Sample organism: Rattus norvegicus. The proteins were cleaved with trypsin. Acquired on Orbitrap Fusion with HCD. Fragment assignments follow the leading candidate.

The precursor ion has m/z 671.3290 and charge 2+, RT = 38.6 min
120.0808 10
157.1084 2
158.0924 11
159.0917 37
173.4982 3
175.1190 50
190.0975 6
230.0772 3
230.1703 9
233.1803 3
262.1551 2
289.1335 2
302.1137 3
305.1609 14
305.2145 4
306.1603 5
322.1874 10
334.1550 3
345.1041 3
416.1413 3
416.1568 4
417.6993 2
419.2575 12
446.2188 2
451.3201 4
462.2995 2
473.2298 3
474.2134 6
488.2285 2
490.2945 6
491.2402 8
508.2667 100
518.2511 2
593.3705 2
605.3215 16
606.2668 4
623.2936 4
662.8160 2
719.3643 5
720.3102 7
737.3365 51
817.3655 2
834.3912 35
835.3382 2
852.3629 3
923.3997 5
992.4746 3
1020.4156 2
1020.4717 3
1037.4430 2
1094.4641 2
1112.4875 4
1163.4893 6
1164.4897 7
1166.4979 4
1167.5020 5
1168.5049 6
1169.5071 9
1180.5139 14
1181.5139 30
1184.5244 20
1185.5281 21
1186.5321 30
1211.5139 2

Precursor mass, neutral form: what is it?
First m/z − 1.00728, then × 2: 1340.643 Da.

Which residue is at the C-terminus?
R (arginine).

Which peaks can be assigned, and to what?
m/z 120.0808: Imm-F
m/z 157.1084: y1-H2O
m/z 158.0924: y1-NH3
m/z 159.0917: Imm-W
m/z 175.1190: y1
m/z 230.0772: internal-DN
m/z 302.1137: internal-DW
m/z 305.1609: y2-NH3
m/z 305.2145: tag ion
m/z 306.1603: internal-WF-CO
m/z 322.1874: y2
m/z 334.1550: internal-WF
m/z 345.1041: internal-DND
m/z 416.1413: internal-ADND
m/z 416.1568: internal-NDW
m/z 419.2575: b1
m/z 462.2995: a2
m/z 490.2945: b2
m/z 491.2402: y3-NH3
m/z 508.2667: y3
m/z 605.3215: b3
m/z 606.2668: y4-NH3
m/z 623.2936: y4
m/z 662.8160: precursor-NH3++
m/z 719.3643: b4
m/z 720.3102: y5-NH3
m/z 737.3365: y5
m/z 817.3655: b5-NH3
m/z 834.3912: b5
m/z 835.3382: y6-NH3
m/z 852.3629: y6
m/z 923.3997: y7
m/z 992.4746: a6
m/z 1020.4717: b6

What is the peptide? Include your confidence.
[TMTpro]-NADNDWFR (99%)

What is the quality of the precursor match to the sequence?
The calculated m/z comes out at 671.3290, for an error of 0.0 ppm.

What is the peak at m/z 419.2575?
What appears at m/z 419.2575 is b1, namely the first residue (N), charge 1+.